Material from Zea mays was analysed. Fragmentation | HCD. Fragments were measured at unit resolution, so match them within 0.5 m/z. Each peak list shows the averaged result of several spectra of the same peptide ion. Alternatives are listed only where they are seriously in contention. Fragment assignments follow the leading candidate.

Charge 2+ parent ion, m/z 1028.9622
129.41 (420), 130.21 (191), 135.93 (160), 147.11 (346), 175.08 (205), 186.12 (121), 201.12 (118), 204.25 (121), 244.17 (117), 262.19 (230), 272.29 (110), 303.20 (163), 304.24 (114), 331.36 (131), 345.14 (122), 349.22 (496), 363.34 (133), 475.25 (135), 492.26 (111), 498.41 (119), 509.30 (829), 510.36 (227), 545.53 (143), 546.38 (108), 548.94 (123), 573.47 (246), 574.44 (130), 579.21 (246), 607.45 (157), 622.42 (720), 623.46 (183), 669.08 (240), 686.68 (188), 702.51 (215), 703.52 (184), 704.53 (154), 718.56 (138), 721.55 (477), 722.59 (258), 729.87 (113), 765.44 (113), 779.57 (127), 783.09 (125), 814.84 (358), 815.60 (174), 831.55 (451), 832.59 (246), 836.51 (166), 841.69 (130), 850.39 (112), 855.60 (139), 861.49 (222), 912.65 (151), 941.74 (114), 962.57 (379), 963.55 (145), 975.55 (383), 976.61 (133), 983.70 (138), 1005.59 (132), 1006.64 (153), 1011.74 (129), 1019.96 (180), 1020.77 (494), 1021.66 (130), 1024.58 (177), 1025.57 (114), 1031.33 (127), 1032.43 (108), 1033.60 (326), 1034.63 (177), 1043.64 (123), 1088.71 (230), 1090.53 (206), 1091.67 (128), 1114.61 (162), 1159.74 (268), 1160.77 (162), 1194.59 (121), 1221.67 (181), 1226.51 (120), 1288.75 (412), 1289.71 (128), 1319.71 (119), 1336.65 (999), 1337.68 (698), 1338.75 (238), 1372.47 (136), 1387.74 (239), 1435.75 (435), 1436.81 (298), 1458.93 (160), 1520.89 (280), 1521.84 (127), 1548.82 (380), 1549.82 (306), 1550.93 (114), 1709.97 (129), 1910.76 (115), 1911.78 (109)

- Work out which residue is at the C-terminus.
  Lysine (K)

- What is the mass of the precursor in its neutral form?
  In daltons, 2055.910, from (m/z − 1.00728) × 2.

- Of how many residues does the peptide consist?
  Number of residues: 18.

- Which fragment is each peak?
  {"y(1)": 147.11, "y(2)": 262.19, "y(3)": 349.22, "y(4)": 509.30, "y(5)": 622.42, "y(6)": 721.55, "y(7)": 836.51, "y(9)": 1024.58, "y(11)": 1226.51, "b(5)": 573.47, "b(6)": 702.51, "b(7)": 831.55, "b(8)": 962.57, "b(9)": 1033.60, "b(10)": 1090.53, "b(11)": 1221.67, "b(12)": 1336.65, "b(12)++": 669.08, "b(13)": 1435.75, "b(13)++": 718.56, "b(14)": 1548.82, "y(4)-NH3": 492.26, "b(12)-NH3": 1319.71, "a(1)": 129.41, "a(9)": 1005.59, "prec-H2O++": 1019.96, "y(4) M+1": 510.36, "y(5) M+1": 623.46, "y(6) M+1": 722.59, "b(7) M+1": 832.59, "b(8) M+1": 963.55, "y(9) M+1": 1025.57, "b(9) M+1": 1034.63, "b(10) M+1": 1091.67, "b(12) M+1": 1337.68, "b(13) M+1": 1436.81, "b(14) M+1": 1549.82}

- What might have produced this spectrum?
  RMTAIEEMAGMDVLC(cam)SDK, 0.99

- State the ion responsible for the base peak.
  For m/z 1336.65, the assignment is b(12): the first 12 residues (RMTAIEEMAGMD), charge 1+.

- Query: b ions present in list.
  b5, b6, b7, b8, b9, b10, b11, b12, b13 and b14.

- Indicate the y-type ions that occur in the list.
  y1, y2, y3, y4, y5, y6, y7, y9 and y11.